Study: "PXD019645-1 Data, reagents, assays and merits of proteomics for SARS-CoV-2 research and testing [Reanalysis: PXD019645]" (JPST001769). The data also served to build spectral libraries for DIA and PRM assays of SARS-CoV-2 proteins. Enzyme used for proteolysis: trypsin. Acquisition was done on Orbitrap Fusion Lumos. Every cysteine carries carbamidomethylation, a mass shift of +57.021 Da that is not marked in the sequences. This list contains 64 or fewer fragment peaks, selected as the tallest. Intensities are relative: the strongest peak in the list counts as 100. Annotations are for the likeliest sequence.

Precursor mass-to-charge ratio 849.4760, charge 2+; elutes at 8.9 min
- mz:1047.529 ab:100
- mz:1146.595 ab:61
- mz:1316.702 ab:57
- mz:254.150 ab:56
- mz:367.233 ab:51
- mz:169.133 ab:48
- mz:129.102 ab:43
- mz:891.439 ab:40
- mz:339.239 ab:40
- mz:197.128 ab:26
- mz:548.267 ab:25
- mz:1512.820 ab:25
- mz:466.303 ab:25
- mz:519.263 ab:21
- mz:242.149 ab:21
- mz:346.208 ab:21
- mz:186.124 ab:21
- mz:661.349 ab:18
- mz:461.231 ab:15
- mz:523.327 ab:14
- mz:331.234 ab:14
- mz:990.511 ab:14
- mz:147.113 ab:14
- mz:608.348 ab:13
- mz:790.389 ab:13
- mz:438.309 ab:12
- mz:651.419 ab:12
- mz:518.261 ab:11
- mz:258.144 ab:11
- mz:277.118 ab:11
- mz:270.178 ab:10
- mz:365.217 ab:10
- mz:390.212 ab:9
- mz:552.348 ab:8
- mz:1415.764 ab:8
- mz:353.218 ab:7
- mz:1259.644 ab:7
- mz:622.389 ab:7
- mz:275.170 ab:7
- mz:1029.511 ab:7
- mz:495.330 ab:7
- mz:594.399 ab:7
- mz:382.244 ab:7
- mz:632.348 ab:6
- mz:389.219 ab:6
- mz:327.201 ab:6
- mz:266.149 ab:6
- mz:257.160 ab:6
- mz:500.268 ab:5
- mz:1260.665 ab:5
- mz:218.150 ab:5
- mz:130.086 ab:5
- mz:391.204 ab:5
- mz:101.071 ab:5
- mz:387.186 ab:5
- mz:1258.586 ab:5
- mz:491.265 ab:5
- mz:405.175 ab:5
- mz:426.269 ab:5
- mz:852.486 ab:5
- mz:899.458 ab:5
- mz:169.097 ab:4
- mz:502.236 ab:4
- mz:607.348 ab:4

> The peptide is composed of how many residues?
It contains 17 residues.

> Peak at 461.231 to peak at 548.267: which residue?
The match is serine (S): gap 87.036, residue mass 87.032.

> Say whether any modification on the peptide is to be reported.
No modifications to list.

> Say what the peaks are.
y1 +K	147.11
y2 +Q	275.17
y3 +A	346.21
y4 +D	461.23
y5 +S	548.27
y6 +L	661.35
y7 +E	790.39
y8 +T	891.44
y9 +V	990.51
y10 +G	1047.53
y11 +V	1146.60
y13 +GL	1316.70
y14 +V	1415.76
y15 +P	1512.82
b2 +GK	186.12
b4 +PV	382.24
b6 +GL	552.35
b7 +V	651.42
y1-H2O	129.10
y1-NH3	130.09
y2-H2O	257.16
y2-NH3	258.14
y10-H2O	1029.51
b2-NH3	169.10
b3-NH3	266.15
b4-NH3	365.22
int(PV-CO)	169.13
int(PV)	197.13
int(PVG)	254.15
int(VGL)	270.18
int(GLVG)	327.20
int(PVGL)	367.23
int(GVTE)	387.19
int(PVGLV)	466.30
imm Q	101.07

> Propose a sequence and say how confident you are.
GKPVGLVGVTELSDAQK
P(correct): 99%

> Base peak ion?
The peak at m/z 1047.529 belongs to y10, i.e. the last 10 residues (GVTELSDAQK), charge 1+.

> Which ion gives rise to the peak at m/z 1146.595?
m/z 1146.595 is labelled y11, which refers to the last 11 residues (VGVTELSDAQK), charge 1+.

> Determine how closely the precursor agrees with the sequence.
Calculation gives m/z 849.4753, hence an error of +0.9 ppm.